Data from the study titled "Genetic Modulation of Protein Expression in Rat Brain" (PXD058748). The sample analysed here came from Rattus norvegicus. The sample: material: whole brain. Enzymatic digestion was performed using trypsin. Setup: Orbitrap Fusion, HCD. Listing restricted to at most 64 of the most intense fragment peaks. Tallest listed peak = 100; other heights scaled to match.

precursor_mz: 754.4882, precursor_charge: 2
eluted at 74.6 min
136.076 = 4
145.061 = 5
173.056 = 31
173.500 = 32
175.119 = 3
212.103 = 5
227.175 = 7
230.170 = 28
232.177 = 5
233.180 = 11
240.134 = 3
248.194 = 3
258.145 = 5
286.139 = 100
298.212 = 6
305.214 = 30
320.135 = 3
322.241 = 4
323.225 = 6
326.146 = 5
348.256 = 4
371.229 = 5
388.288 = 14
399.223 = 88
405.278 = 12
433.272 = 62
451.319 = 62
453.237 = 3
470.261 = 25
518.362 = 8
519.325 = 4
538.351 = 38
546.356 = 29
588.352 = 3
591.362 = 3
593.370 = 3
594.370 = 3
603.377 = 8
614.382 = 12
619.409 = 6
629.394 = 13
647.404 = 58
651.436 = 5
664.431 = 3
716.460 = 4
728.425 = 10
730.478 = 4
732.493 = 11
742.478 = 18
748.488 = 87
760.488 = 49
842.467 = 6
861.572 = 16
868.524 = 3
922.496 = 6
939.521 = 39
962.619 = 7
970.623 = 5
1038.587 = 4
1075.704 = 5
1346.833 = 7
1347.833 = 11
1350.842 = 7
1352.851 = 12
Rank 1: [+304.2071]-QLTLPISK[+304.2071]
Confidence: 99%
Could also be: -
Molecular formula: C57[13C]14H124N12[15N]4O18; Calculated mass: 1506.9631 Da; Precursor error: -0.8 ppm; Bonds covered: 7 of 7; From protein: Protein RFT1 homolog (Rft1, D4A6W4); Stretches of unproven order: none
Explained peaks:
- 451.32: y1 +K[+304.2071]
- 538.35: y2 +S
- 651.44: y3 +I
- 748.49: y4 +P
- 861.57: y5 +L
- 962.62: y6 +T
- 1075.70: y7 +L
- 433.27: b1 +[+304.2071]-Q
- 546.36: b2 +L
- 647.40: b3 +T
- 760.49: b4 +L
- 970.62: b6 +PI
- 730.48: y4-H2O
- 629.39: b3-H2O
- 742.48: b4-H2O
- 405.28: a1
- 518.36: a2
- 619.41: a3
- 732.49: a4
- 305.21: cleaved tag